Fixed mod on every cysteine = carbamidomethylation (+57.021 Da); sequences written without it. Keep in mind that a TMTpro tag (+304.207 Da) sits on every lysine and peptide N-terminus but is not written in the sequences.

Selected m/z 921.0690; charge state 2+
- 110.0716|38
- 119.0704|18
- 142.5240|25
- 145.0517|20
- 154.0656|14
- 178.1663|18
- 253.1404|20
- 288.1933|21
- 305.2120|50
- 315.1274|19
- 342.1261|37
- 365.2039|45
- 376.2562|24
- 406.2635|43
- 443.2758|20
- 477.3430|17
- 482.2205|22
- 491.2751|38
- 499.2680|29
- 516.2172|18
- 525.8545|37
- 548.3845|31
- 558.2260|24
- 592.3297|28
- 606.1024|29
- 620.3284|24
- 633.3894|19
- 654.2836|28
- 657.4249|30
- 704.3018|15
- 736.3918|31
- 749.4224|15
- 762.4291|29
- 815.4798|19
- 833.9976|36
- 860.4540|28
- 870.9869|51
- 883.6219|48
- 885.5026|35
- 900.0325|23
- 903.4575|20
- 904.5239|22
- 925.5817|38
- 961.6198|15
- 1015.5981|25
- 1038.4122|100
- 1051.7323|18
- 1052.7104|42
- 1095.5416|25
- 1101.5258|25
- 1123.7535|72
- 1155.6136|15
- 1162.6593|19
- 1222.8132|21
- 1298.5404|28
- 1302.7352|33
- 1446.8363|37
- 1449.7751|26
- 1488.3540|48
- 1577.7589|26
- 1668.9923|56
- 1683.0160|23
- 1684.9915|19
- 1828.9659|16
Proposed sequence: ADEVAPAKK, 90%
Mods: only the fixed ones
Calculated monoisotopic mass: 1840.1240 Da
Precursor mass error: -0.3 ppm
Share of listed intensity explained: 10%
Cleavages seen: 5 of 8
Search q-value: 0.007
Organism: Homo sapiens
Precursor neutral mass: 1840.123 Da
Order not fixed by the main ion series: V4-A5, P6-A7
Matched peaks: 376.2562 b1 | 491.2751 b2 | 592.3297 a3 | 620.3284 b3 | 883.6219 y2 | 1051.7323 y4

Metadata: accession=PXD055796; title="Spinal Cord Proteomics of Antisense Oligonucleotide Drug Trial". Sample: Homo sapiens. The sample: run type: fraction series; material: spinal cord tissue; extract: high-pH reversed-phase peptide fraction; fraction: 87. The enzyme used for digestion was trypsin. Instrument: Orbitrap Astral, HCD.